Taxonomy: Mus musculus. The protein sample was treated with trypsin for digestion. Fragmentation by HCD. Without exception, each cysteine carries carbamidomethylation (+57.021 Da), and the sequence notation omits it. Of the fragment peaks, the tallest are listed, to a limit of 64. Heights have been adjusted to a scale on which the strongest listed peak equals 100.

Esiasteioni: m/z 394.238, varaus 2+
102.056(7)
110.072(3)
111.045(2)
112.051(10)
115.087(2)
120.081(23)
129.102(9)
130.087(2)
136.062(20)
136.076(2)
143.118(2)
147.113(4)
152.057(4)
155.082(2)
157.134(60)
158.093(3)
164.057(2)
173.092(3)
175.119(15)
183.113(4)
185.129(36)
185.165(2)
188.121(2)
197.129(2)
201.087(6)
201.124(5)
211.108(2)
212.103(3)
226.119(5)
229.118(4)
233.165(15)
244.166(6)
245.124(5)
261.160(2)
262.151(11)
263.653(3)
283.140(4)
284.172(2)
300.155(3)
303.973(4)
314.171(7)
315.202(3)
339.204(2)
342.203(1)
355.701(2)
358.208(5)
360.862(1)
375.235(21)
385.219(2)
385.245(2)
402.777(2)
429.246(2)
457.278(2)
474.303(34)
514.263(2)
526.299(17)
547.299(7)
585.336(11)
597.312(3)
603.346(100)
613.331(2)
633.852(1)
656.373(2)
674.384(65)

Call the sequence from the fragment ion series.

Precursor (2+) at m/z 394.238: neutral mass 786.461 Da.

y ladder from the C-terminus, baseline water + proton = 19.018:
y1 175.119: +156.101 = R
y2 262.151: +87.032 = S
y3 375.235: +113.084 = L/I
y4 474.303: +99.068 = V
y5 603.346: +129.043 = E
y6 674.384: +71.038 = A
Beyond the last y ion, up to the whole peptide (MH+): 113.08 = L/I

b series from the N-terminal end, starting value H+ (1.007):
b2 185.129: +184.122 = possibly A + L/I
b3 314.171: +129.042 = E

The matching peptide is LAEVLSR; 786.460 Da is its calculated mass. The ladders do not distinguish L from I.

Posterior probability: 99%
Fragment ions:
y5 603.346
y6 674.384
a2 157.134
b2 185.129
y4 474.303
y3 375.235
y1 175.119
y5-H2O 585.336
y2 262.151
E immonium 102.056
b3 314.171
internal-AE 201.087
y2-NH3 245.124
internal-LS 201.124
y3-NH3 358.208
internal-LS-H2O 183.113
internal-EV 229.118
y1-NH3 158.093
internal-AE-CO 173.092
internal-AEV 300.155
y6-H2O 656.373
internal-EV-H2O 211.108
y4-NH3 457.278
internal-EVL 342.203